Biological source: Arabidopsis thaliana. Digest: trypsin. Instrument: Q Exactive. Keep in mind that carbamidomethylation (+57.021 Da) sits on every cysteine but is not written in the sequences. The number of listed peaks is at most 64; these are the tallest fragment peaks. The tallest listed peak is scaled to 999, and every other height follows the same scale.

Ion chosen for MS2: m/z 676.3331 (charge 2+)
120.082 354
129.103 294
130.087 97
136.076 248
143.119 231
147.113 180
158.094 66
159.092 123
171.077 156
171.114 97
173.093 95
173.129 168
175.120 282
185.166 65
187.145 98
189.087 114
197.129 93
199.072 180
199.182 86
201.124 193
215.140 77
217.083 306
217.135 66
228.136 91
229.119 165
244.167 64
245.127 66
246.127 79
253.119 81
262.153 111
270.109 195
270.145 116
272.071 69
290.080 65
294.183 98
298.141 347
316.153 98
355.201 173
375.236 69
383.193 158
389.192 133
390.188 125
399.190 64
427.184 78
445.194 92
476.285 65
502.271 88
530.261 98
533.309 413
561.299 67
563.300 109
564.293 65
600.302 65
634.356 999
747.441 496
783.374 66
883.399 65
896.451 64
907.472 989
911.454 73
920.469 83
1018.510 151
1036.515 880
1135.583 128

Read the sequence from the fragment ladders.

Converting the precursor at m/z 676.3331 (2+) to neutral mass gives 1350.652 Da.

From a start of water plus a proton (19.018), the y ions read from the C-terminal end:
y1 175.120: +156.102 = R
y2 262.153: +87.033 = S
y3 375.236: +113.083 = L/I
y4 476.285: +101.049 = T
y5 533.309: +57.024 = G
y6 634.356: +101.047 = T
y7 747.441: +113.085 = L/I
y8 907.472: +160.031 = C(+57.02)
y9 1036.515: +129.043 = E
y10 1135.583: +99.068 = V
End of the y ladder to MH+: 216.08 = possibly D + T, or E + S (order not shown)

b ladder as read from the N-terminus, with a proton (1.007) as the base:
b2 217.083: +216.076 = possibly D + T, or E + S (order not shown)
b3 316.153: +99.070 = V
b4 445.194: +129.041 = E

The steps fix <gap 216.076>VECLTGTLSR, where a mass stands for residues that they leave open. Each L may be isoleucine.

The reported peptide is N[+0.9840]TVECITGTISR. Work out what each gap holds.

216.076 = N[+0.9840]T (calculated 216.075)
The peptide's calculated mass is 1350.645 Da.

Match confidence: 0.98
Peak labels: y(6) 634.356, y(8) 907.472, y(9) 1036.515, y(7) 747.441, y(5) 533.309, b(3)-H2O 298.141, b(2) 217.083, y(1) 175.120, internal TV 201.124, b(2)-H2O 199.072, internal TV-CO 173.129, internal VE 229.119, y(9)-H2O 1018.510, y(10) 1135.583, a(2) 189.087, y(2) 262.153, b(3) 316.153, internal IT-CO 187.145, internal IT-H2O 197.129, b(4) 445.194, b(4)-H2O 427.184, internal IT 215.140, y(3) 375.236, internal EC-H2O 272.071, y(1)-NH3 158.094, y(2)-NH3 245.127, y(4) 476.285, internal EC 290.080